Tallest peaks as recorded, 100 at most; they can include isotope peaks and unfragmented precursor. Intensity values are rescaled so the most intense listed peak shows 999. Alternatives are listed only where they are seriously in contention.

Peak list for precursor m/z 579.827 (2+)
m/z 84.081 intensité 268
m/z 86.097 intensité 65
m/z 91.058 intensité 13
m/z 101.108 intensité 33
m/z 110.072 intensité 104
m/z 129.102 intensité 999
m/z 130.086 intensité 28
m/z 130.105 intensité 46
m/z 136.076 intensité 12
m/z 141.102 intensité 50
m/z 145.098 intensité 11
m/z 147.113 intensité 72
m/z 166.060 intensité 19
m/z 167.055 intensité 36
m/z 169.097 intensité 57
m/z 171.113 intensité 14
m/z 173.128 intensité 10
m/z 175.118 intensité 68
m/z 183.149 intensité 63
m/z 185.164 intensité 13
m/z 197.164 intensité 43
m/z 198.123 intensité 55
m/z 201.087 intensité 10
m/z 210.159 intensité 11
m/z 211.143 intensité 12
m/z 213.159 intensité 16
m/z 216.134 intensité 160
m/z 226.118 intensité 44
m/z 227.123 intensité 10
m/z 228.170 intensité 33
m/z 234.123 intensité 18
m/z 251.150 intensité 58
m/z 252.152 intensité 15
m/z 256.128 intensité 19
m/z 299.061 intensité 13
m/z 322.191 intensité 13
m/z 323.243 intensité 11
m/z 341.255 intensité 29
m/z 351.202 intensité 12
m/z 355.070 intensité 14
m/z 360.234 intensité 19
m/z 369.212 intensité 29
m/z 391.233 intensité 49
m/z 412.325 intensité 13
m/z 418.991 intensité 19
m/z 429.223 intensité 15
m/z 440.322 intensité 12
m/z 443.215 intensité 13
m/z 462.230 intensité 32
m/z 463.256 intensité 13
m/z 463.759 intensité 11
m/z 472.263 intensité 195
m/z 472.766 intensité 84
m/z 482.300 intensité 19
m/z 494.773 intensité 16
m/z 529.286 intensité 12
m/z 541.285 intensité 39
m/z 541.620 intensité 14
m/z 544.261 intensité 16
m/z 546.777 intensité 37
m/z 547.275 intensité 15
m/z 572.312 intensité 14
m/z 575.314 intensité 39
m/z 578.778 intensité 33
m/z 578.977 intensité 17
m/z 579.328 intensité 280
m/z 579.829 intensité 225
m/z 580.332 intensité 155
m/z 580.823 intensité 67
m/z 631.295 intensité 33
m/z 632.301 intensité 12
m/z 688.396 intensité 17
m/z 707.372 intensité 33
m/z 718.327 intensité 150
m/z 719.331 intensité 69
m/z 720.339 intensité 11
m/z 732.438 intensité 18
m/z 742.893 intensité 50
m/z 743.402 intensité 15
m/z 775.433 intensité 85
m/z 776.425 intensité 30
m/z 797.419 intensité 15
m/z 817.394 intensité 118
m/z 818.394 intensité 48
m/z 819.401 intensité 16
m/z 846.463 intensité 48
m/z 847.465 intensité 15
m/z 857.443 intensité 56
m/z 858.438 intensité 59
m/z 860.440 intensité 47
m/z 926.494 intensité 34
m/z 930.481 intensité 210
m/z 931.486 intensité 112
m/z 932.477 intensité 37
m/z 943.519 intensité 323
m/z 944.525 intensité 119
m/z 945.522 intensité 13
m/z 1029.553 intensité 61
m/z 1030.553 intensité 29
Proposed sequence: SKPASIINSNK, 99%
PTMs: none | Chemical formula: C49H87N15O17 | Calculated monoisotopic mass: 1157.6404 Da | Bond coverage: 7 of 10 | Measured neutral mass: 1157.639 Da
Peak identities: imm K-NH3 84.08; imm L/I 86.10; imm K 101.11; y1-H2O 129.10; y1-NH3 130.09; y1-H2O M+1 130.11; y1 147.11; b2-H2O 198.12; b2 216.13; int(PAS) 256.13; int(PASI) 369.21; y4 462.23; y9-H2O++ 463.26; y9-H2O++ M+1 463.76; y9++ 472.26; y9++ M+1 472.77; int(PASII) 482.30; y5 575.31; parent++ 579.83; parent++ M+1 580.33; y6 688.40; y7 775.43; y8 846.46; y8 M+1 847.47; y9-NH3 926.49; y9 943.52; y9 M+1 944.53; y9 M+2 945.52
Likely also present: KVLVSSTMHR, charge 2, m/z 579.33; its peaks: y1 175.12; b2 228.17; b3 341.26; b4 440.32; y3 443.22; y4 544.26; y5 631.30; y6 718.33; y7 817.39; y8 930.48; y9 1029.55

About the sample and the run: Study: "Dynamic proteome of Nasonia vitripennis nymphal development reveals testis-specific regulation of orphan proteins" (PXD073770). Species sampled: Nasonia vitripennis. The digesting enzyme was trypsin. Data acquired on Q Exactive HF.